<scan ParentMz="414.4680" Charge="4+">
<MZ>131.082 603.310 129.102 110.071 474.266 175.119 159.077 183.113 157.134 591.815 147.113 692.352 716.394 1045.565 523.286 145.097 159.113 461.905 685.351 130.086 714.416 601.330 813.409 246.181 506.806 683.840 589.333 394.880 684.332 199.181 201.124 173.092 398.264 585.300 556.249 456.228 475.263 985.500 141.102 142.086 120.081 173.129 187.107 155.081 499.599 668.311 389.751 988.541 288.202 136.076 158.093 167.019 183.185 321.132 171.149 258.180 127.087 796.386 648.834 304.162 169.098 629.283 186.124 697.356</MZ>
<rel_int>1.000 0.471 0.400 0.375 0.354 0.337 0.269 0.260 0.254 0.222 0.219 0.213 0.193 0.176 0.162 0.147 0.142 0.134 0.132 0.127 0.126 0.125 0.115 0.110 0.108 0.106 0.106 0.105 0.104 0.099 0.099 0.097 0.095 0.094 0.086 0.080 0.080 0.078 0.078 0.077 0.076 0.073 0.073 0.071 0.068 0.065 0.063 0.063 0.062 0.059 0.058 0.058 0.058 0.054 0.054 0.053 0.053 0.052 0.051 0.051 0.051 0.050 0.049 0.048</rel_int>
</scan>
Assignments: 175.119 y1, 304.162 y2, 474.266 y4, 603.310 y5, 716.394 y6, 988.541 y8, 1045.565 y9, 523.286 y9²⁺, 591.815 y10²⁺, 394.880 y10³⁺, 648.834 y11²⁺, 692.352 y12²⁺, 461.905 y12³⁺, 499.599 y13³⁺, 159.077 b2, 158.093 y1-NH3, 585.300 y5-H2O, 683.840 y12-NH3²⁺, 131.082 a2, 173.129 int(IS-CO), 183.113 int(IS-H2O), 201.124 int(IS), 110.071 immonium H
Top hit: SAISNHGSK[Carbamidomethyl]IEGLER [0.70] / another sequence or form [0.30]

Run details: The sample was sourced from Homo sapiens. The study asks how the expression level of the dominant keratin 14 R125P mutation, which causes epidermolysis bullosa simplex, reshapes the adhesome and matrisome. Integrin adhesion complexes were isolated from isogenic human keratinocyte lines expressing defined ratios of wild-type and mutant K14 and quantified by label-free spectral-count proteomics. Experimental condition: material: integrin adhesion complexes from keratinocytes; time: 72 h culture; extract: DTBP-crosslinked integrin adhesion complex isolation, in-gel trypsin digestion. The peptides result from digestion with trypsin. The mass spectrometer was Q Exactive HF.